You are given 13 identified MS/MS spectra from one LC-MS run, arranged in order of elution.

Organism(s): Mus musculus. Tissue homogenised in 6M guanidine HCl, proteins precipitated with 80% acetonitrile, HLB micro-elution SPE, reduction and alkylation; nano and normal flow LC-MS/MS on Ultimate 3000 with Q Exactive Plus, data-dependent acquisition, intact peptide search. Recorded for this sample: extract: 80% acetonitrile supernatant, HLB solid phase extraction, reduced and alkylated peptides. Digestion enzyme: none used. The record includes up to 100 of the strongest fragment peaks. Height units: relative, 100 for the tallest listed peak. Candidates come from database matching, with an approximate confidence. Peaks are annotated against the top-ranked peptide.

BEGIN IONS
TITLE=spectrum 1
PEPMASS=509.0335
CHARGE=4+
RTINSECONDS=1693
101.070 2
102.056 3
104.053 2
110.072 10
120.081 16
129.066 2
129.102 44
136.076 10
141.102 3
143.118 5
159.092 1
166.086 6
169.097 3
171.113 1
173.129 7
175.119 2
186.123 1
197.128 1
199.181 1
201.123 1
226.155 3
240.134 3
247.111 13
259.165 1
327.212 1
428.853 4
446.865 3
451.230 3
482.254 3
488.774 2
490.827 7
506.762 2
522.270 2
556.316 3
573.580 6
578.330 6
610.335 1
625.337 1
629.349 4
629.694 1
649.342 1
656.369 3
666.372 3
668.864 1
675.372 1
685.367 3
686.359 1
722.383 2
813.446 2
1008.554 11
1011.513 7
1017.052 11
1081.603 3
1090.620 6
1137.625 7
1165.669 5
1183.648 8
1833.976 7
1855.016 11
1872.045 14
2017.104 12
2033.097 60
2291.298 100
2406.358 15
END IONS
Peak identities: 166.086 [y1+], 522.270 [y4+], 722.383 [y6+], 171.113 [b2+], 327.212 [b3+], 556.316 [b5+], 685.367 [b6+], 813.446 [b7+], 1183.648 [b10+], 656.369 [b11++], 666.372 [y11-NH3++], 143.118 [a2+], 101.070 [imm(Q)], 102.056 [imm(E)], 120.081 [imm(F)]
Ranking:
* AVRTQEKEQIKSLNNKF | 90%
Neutral mass: 2032.105 Da
Order taken from the database: A1-V2, T4-Q5, E8-I10, S12-L13, N14-K16

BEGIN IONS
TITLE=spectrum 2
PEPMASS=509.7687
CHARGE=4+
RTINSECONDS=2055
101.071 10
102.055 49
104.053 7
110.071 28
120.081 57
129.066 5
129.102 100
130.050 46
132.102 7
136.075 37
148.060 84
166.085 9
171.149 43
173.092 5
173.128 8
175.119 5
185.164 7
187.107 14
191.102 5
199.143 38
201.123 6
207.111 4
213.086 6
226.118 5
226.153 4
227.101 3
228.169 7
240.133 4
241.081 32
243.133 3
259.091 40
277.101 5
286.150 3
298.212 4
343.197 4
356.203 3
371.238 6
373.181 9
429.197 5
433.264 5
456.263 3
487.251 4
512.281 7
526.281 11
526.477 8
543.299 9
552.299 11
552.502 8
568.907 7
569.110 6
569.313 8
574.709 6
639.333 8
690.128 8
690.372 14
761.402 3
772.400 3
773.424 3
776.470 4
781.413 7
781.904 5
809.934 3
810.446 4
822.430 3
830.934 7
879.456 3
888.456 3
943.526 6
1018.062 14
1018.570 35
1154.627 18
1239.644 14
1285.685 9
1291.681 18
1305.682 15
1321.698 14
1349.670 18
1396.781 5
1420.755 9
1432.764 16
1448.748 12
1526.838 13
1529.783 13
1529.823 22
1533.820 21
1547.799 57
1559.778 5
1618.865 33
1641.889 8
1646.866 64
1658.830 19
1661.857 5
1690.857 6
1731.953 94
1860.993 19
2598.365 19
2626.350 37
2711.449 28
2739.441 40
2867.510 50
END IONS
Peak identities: 148.060 [y1+], 277.101 [y2+], 199.143 [b2+], 298.212 [b3+], 1432.764 [b13+], 1547.799 [b14+], 1646.866 [b15+], 130.050 [y1-H2O+], 259.091 [y2-H2O+], 1529.783 [b14-H2O+], 171.149 [a2+], 1618.865 [a15+], 343.197 [internal VKD], 101.071 [imm(Q)], 102.055 [imm(E)], 136.075 [imm(Y)]
Ranking:
* VVVKDYGKESQAKDVIEE | 90%
Neutral mass: 2035.046 Da
Order taken from the database: K4-K13

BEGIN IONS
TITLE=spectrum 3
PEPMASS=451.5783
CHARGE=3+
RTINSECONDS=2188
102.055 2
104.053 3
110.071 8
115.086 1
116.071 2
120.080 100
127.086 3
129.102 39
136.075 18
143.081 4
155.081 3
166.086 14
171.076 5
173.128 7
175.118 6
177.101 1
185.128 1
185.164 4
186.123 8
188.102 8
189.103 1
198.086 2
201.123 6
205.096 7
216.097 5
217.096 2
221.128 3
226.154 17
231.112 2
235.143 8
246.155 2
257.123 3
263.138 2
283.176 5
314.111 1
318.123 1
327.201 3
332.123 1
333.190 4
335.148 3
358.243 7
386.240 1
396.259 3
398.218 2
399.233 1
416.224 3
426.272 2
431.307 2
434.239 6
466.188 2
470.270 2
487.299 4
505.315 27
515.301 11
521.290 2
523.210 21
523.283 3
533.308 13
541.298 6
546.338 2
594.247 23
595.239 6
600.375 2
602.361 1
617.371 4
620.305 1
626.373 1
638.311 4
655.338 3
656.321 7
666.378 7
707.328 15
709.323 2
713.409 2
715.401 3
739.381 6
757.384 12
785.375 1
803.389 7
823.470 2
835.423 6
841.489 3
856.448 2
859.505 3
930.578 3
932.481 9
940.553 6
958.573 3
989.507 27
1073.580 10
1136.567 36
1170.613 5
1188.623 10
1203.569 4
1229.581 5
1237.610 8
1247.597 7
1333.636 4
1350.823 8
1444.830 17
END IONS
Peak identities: 166.086 [y1+], 205.096 [b2+], 333.190 [b3+], 434.239 [b4+], 533.308 [b5+], 859.505 [b8+], 958.573 [b9+], 803.389 [y7-NH3+], 1188.623 [y11-NH3+], 416.224 [b4-H2O+], 515.301 [b5-H2O+], 841.489 [b8-H2O+], 940.553 [b9-H2O+], 1170.613 [b11-NH3+], 177.101 [a2+], 505.315 [a5+], 930.578 [a9+], 327.201 [internal PKT], 386.240 [internal GKTV], 426.272 [internal KTVP], 541.298 [internal PKTVD], 655.338 [internal PKTVDN], 120.080 [imm(F)]
Ranking:
* FGKTVPKTVDNF | 99%
Neutral mass: 1351.713 Da
Order taken from the database: F1-G2, P6-T8, D10-N11

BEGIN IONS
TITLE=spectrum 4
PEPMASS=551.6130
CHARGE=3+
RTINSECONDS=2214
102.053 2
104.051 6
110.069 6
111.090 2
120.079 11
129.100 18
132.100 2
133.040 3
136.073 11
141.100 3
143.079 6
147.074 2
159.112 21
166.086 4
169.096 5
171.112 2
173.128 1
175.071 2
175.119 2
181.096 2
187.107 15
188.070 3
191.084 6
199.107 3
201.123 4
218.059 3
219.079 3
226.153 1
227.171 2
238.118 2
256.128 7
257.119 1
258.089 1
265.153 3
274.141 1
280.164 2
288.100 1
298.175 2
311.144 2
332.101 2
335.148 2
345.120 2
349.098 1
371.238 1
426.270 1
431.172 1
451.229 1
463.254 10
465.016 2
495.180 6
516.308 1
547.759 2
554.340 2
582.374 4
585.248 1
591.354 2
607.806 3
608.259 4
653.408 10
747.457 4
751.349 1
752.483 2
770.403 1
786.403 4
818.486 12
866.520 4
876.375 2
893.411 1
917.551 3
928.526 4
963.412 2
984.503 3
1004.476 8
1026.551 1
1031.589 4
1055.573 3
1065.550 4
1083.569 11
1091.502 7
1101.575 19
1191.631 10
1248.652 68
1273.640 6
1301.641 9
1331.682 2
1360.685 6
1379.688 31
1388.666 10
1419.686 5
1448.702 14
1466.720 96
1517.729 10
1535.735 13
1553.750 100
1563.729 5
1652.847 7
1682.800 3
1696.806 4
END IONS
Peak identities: 166.086 [y1+], 265.153 [y2+], 463.254 [y4+], 591.354 [y5+], 747.457 [y6+], 818.486 [y7+], 917.551 [y8+], 1031.589 [y9+], 516.308 [y9++], 1191.631 [y10+], 1248.652 [y11+], 1379.688 [y12+], 1466.720 [y13+], 1553.750 [y14+], 187.107 [b2+], 274.141 [b3+], 1388.666 [b13+], 1448.702 [y13-H2O+], 1535.735 [y14-H2O+], 169.096 [b2-H2O+], 256.128 [b3-H2O+], 159.112 [a2+], 1360.685 [a13+], 171.112 [internal VA], 173.128 [internal TV-CO], 175.071 [internal SS], 181.096 [internal PT-H2O], 191.084 [internal SM-CO], 199.107 [internal PT], 201.123 [internal TV], 218.059 [internal GC[Carbamidomethyl]], 219.079 [internal SM], 226.153 [internal KP], 280.164 [internal PTV-H2O], 298.175 [internal PTV], 332.101 [internal GC[Carbamidomethyl]N], 349.098 [internal MGC[Carbamidomethyl]], 426.270 [internal KPTV], 431.172 [internal GC[Carbamidomethyl]NV], 104.051 [imm(M)], 120.079 [imm(F)]
Ranking:
* VSSMGC[Carbamidomethyl]NVARKPTVF | 99%
Neutral mass: 1651.817 Da
Order taken from the database: P12-T13

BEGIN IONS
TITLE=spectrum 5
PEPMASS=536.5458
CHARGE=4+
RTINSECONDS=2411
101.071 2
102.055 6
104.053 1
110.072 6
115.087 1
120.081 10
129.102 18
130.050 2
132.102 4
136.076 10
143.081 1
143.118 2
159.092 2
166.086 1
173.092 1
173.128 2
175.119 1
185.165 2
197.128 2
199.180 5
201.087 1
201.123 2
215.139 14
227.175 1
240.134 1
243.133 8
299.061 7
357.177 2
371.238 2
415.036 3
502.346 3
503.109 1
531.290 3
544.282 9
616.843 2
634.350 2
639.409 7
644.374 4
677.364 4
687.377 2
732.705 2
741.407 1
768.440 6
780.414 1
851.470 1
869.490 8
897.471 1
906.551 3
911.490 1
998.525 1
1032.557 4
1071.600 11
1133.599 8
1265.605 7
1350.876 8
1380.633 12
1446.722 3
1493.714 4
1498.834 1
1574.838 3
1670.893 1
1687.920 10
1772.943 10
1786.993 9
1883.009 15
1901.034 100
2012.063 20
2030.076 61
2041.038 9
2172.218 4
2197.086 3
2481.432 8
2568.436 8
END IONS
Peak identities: 502.346 [y4+], 639.409 [y5+], 768.440 [y6+], 869.490 [y7+], 1032.557 [y8+], 1133.599 [y9+], 616.843 [y10++], 1574.838 [y13+], 1687.920 [y14+], 1786.993 [y15+], 1901.034 [y16+], 634.350 [y16+++], 2030.076 [y17+], 677.364 [y17+++], 243.133 [b2+], 357.177 [b3+], 911.490 [b8+], 129.102 [y1-H2O+], 1670.893 [y14-NH3+], 1883.009 [y16-H2O+], 2012.063 [y17-H2O+], 215.139 [a2+], 173.128 [internal VT-CO], 201.123 [internal VT], 102.055 [imm(E)], 110.072 [imm(H)], 136.076 [imm(Y)]
Ranking:
* LENVIRDAVTYTEHAKRK | 99%
Neutral mass: 2142.154 Da
Order taken from the database: R6-A8, A15-K18

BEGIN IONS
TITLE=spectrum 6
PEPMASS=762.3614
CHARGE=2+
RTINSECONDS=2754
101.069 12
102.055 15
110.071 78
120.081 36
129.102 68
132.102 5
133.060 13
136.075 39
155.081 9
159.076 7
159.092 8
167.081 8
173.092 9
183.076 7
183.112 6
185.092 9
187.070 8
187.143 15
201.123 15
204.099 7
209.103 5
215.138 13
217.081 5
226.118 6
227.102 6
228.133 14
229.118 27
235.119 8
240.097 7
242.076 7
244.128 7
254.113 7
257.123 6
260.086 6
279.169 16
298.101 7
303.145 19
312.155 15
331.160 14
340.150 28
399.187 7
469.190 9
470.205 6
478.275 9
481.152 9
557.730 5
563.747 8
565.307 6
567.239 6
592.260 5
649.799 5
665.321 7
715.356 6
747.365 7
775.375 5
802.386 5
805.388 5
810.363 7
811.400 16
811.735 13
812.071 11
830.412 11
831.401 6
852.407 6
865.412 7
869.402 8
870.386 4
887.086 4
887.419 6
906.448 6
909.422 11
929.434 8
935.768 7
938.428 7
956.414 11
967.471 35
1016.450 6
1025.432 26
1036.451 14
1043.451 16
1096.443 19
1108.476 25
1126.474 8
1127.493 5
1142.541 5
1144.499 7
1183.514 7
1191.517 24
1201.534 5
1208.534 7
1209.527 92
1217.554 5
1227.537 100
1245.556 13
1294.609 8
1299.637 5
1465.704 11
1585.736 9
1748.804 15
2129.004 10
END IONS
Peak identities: 279.169 [y2+], 1183.514 [y11+], 592.260 [y11++], 228.133 [b2+], 478.275 [b4+], 565.307 [b5+], 869.402 [b8+], 956.414 [b9+], 1043.451 [b10+], 1144.499 [b11+], 1245.556 [b12+], 938.428 [b9-H2O+], 470.205 [b9-NH3++], 1025.432 [b10-H2O+], 1126.474 [b11-H2O+], 1127.493 [b11-NH3+], 563.747 [b11-H2O++], 1227.537 [b12-H2O+], 1217.554 [a12+], 110.071 [imm(H)], 120.081 [imm(F)]
Ranking:
* INIHSGSC[Carbamidomethyl]SSTTIF | 99%
Neutral mass: 1522.708 Da
Order taken from the database: I1-N2, G6-C8, I13-F14

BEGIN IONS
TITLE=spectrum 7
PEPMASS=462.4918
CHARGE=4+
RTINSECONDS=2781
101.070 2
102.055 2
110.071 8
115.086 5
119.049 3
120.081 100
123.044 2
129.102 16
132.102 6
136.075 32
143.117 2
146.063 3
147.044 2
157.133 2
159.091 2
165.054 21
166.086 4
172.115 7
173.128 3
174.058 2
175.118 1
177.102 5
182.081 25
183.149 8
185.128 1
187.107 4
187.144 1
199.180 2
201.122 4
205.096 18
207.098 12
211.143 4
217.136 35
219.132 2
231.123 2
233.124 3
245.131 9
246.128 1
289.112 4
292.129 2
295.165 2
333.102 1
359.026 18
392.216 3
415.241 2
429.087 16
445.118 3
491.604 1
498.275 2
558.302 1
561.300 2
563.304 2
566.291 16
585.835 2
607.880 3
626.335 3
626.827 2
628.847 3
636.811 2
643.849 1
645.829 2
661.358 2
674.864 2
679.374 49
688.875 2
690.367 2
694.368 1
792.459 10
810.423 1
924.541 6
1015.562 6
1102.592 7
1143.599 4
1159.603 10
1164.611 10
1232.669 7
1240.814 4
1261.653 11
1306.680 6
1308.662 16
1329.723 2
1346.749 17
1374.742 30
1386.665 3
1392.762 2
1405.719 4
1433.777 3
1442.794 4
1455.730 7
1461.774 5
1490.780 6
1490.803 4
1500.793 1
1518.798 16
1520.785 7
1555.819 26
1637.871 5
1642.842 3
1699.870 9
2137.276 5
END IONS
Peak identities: 182.081 [y1+], 295.165 [y2+], 392.216 [y3+], 1555.819 [y12+], 1642.842 [y13+], 1699.870 [y14+], 205.096 [b2+], 292.129 [b3+], 1455.730 [b12+], 1306.680 [b11-H2O+], 177.102 [a2+], 101.070 [imm(Q)], 110.071 [imm(H)], 120.081 [imm(F)], 136.075 [imm(Y)]
Ranking:
* FGSPIRQLC[Carbamidomethyl]KHMPLY | 90%
Neutral mass: 1845.938 Da
Order taken from the database: P4-M12

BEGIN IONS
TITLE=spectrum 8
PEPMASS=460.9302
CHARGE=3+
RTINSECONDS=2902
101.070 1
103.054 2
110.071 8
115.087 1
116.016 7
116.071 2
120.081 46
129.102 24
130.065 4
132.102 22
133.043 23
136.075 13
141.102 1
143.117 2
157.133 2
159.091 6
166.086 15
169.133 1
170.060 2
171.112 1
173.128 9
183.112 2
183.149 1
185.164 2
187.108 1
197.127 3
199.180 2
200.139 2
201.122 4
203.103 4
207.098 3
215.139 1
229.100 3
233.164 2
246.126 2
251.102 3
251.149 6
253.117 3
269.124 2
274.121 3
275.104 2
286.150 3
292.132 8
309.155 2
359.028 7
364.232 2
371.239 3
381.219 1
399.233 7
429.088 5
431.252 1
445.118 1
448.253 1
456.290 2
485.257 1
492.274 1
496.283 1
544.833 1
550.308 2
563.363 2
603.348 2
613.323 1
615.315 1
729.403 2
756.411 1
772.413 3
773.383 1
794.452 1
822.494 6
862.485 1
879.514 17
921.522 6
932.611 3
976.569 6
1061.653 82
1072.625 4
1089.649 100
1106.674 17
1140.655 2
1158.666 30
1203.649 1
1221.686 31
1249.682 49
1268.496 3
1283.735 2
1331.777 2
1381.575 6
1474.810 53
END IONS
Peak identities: 132.102 [y1+], 292.132 [y2+], 772.413 [y7+], 286.150 [b2+], 399.233 [b3+], 496.283 [b4+], 822.494 [b7+], 879.514 [b8+], 976.569 [b9+], 1089.649 [b10+], 1249.682 [b11+], 274.121 [y2-H2O+], 269.124 [b2-NH3+], 862.485 [b8-NH3+], 431.252 [b8-H2O++], 1072.625 [b10-NH3+], 371.239 [a3+], 1061.653 [a10+], 1221.686 [a11+], 133.043 [imm(C(cam))]
Ranking:
* ERLPIGRGPLC[Carbamidomethyl]L | 99%
Neutral mass: 1379.769 Da
Order taken from the database: E1-R2, G6-R7

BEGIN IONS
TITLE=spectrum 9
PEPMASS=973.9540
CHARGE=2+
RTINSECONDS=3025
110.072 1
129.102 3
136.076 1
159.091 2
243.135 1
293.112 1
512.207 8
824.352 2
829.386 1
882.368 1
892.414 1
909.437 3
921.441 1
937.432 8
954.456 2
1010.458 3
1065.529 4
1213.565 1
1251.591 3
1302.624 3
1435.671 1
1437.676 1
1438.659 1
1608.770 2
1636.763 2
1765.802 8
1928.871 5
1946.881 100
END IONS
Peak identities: 882.368 [y8+], 1010.458 [y9+], 1435.671 [y13+], 512.207 [b4+], 824.352 [b7+], 937.432 [b8+], 1065.529 [b9+], 1251.591 [b10+], 1437.676 [b12+], 1636.763 [b15+], 1765.802 [b16+], 293.112 [y2-H2O+], 909.437 [y16-H2O++], 1608.770 [a15+], 1946.881 [prec+], 136.076 [imm(Y)], 159.091 [imm(W)]
Ranking:
* [Gln->pyro-Glu]-QERDPTNIKWGEAGAEY | 90%
Neutral mass: 1945.893 Da
Order taken from the database: Q1-D4, P5-N7, G11-E12, A13-A15

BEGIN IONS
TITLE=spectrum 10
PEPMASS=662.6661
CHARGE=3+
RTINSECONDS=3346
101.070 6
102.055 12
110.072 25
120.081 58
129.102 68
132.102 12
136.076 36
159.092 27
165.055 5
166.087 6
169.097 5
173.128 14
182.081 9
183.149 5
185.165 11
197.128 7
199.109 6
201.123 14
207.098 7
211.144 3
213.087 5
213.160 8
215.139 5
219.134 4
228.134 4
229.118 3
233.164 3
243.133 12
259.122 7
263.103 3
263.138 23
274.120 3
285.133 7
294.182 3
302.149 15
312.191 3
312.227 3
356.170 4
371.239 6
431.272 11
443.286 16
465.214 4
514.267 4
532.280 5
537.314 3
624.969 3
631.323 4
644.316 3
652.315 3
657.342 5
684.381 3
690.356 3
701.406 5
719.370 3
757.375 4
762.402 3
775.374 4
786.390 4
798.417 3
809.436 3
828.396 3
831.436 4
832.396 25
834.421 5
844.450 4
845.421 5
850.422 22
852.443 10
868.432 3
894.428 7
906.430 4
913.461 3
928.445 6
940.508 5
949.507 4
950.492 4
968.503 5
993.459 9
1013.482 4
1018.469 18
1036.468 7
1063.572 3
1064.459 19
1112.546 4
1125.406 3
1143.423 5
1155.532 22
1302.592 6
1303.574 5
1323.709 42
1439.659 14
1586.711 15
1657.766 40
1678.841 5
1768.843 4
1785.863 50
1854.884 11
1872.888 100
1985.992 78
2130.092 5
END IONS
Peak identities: 132.102 [y1+], 775.374 [y6+], 832.396 [y7+], 1018.469 [y8+], 1155.532 [y9+], 1302.592 [y10+], 1439.659 [y11+], 1586.711 [y12+], 1657.766 [y13+], 1785.863 [y14+], 1872.888 [y15+], 624.969 [y15+++], 201.123 [b2+], 684.381 [b6+], 831.436 [b7+], 968.503 [b8+], 1854.884 [b15+], 243.133 [y2-H2O+], 1768.843 [y14-NH3+], 928.445 [y15-NH3++], 312.191 [b3-NH3+], 950.492 [b8-H2O+], 173.128 [a2+], 940.508 [a8+], 285.133 [internal FH], 356.170 [internal AFH], 102.055 [imm(E)], 110.072 [imm(H)], 120.081 [imm(F)], 159.092 [imm(W)]
Ranking:
* ISKAFHFHWGGRDWEL | 99%
Neutral mass: 1984.976 Da
Order taken from the database: G11-E15

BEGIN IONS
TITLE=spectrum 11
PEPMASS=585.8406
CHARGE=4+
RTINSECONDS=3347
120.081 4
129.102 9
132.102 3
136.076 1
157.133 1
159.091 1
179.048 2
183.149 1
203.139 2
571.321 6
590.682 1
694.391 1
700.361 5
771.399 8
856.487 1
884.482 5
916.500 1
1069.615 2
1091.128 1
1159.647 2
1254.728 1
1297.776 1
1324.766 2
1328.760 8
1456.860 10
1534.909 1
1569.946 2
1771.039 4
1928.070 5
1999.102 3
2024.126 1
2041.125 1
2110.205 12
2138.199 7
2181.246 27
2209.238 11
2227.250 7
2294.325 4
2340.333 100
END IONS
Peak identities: 132.102 [y1+], 203.139 [y2+], 1328.760 [y11+], 1456.860 [y12+], 1569.946 [y13+], 590.682 [y15+++], 571.321 [b5+], 700.361 [b6+], 771.399 [b7+], 884.482 [b8+], 1159.647 [b10+], 1928.070 [b16+], 2138.199 [b18+], 1069.615 [b18++], 2209.238 [b19+], 120.081 [b2-NH3++], 1254.728 [b11-H2O+], 856.487 [a8+], 2110.205 [a18+], 2181.246 [a19+], 2340.333 [prec+]
Ranking:
* VRSLDEAIKFINQREKPLAL | 90%
Neutral mass: 2339.333 Da
Order taken from the database: V1-D5, I11-K16, P17-L18

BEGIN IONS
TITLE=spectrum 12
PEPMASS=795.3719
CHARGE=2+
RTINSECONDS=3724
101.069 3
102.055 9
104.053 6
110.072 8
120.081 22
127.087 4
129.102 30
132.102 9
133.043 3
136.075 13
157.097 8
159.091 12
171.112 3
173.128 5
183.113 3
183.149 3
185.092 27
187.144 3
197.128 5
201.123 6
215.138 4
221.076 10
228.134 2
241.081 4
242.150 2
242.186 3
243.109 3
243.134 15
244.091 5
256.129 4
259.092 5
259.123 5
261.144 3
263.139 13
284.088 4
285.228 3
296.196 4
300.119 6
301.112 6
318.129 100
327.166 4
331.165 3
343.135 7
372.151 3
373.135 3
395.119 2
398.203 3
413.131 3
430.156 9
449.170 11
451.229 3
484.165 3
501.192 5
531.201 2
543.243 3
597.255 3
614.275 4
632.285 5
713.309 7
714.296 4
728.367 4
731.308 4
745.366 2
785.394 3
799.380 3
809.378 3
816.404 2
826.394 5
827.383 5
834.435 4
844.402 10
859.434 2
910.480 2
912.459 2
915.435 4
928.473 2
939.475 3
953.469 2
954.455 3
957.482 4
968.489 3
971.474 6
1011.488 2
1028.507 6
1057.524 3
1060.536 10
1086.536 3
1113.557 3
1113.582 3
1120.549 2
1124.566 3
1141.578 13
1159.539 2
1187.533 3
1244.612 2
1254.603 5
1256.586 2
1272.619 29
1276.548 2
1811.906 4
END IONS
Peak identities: 221.076 [y2+], 318.129 [y3+], 449.170 [y4+], 242.186 [b2+], 728.367 [b6+], 785.394 [b7+], 971.474 [b8+], 1141.578 [b10+], 1272.619 [b11+], 300.119 [y3-H2O+], 953.469 [b8-H2O+], 954.455 [b8-NH3+], 1254.603 [b11-H2O+], 1113.582 [a10+], 244.091 [internal GEG], 102.055 [imm(E)], 104.053 [imm(M)], 159.091 [imm(W)]
Ranking:
* LKNWGEGWGLMPSD | 99%
Neutral mass: 1588.729 Da
Order taken from the database: L1-K2, N3-E6, G9-L10, S13-D14

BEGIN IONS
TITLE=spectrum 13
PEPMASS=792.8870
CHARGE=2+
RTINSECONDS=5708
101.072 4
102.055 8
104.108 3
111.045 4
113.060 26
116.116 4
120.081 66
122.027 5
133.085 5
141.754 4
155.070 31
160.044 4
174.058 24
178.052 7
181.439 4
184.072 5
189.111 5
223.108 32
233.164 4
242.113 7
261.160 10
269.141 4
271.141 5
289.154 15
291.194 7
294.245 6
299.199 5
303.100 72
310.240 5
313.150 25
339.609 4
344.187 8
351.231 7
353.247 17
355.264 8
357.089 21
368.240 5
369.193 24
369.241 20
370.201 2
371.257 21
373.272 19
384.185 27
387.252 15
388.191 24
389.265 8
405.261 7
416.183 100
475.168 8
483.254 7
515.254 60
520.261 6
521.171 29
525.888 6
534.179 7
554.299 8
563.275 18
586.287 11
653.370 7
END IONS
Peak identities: 223.108 [y2+], 174.058 [b1+], 303.100 [b2+], 416.183 [b3+], 515.254 [b4+], 586.287 [b5+], 388.191 [a3+], 233.164 [internal LF-CO], 261.160 [internal LF], 101.072 [imm(Q)], 102.055 [imm(E)], 120.081 [imm(F)]
Ranking:
* [Acetyl]-MELVAGSYEQVLFG | 90%
Neutral mass: 1583.759 Da
Order taken from the database: G6-L12, F13-G14